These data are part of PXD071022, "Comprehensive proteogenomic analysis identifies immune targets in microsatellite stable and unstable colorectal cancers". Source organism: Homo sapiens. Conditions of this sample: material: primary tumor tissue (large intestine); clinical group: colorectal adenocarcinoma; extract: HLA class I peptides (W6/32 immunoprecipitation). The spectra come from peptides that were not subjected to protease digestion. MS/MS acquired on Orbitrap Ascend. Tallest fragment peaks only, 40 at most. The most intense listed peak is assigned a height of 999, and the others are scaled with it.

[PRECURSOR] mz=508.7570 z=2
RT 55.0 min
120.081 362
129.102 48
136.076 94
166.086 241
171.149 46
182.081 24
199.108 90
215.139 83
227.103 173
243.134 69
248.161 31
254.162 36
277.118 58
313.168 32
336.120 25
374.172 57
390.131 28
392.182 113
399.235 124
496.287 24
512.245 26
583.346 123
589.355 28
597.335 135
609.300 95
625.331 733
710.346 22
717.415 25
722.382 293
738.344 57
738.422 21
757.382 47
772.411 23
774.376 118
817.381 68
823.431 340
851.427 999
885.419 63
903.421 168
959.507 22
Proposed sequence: IERPEPEF [0.99]
Mass error: +2.0 ppm
Intensity explained: 84%
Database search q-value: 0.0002
Species: Homo sapiens
Identified fragments: 851.427 is b7, 625.331 is b5, 120.081 is immonium F, 823.431 is a7, 722.382 is b6, 166.086 is y1, 227.103 is int. PE, 903.421 is y7, 597.335 is a5, 399.235 is b3, 774.376 is y6, 392.182 is y3, 199.108 is int. PE-CO, 215.139 is a2, 243.134 is b2, 885.419 is y7-H2O, 277.118 is y2-H2O, 374.172 is y3-H2O, 254.162 is int. RP, 313.168 is b5++, 512.245 is int. ERPE, 496.287 is b4